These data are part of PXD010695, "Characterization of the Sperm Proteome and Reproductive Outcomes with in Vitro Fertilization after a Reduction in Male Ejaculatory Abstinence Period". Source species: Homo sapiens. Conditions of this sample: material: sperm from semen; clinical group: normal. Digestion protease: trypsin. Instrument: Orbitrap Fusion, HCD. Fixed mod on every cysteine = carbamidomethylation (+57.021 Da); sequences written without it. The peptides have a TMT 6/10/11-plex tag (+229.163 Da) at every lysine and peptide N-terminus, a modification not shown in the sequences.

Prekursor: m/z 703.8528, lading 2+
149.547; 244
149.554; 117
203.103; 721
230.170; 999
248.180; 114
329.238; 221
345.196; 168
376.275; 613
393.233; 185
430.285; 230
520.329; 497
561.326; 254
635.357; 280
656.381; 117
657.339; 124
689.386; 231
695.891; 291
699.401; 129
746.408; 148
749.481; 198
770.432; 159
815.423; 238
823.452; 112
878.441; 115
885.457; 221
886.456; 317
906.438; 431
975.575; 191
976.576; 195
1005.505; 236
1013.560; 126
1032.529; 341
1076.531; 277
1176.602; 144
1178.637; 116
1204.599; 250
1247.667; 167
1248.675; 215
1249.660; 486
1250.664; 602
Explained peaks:
y2 +PS: 203.103
b3 +MSI: 561.326
b4 +Q: 689.386
b5 +G: 746.408
b6 +C: 906.438
b7 +V: 1005.505
b9 +AQ: 1204.599
a6: 878.441
a9: 1176.602
whole tag: 230.170
Best hit: MSIQGCVAQPS (0.99)
Mods: only the fixed ones
Calculated mass: 1405.6897 Da
Share of listed intensity explained: 33%
Backbone bonds with an ion: 6 of 10
Protein: CD177 antigen (CD177, Q8N6Q3)
Residues: 367-377
Species: Homo sapiens
Termini: one end was not made by the enzyme
Residues whose order the peaks leave open: M1-I3, A8-Q9, P10-S11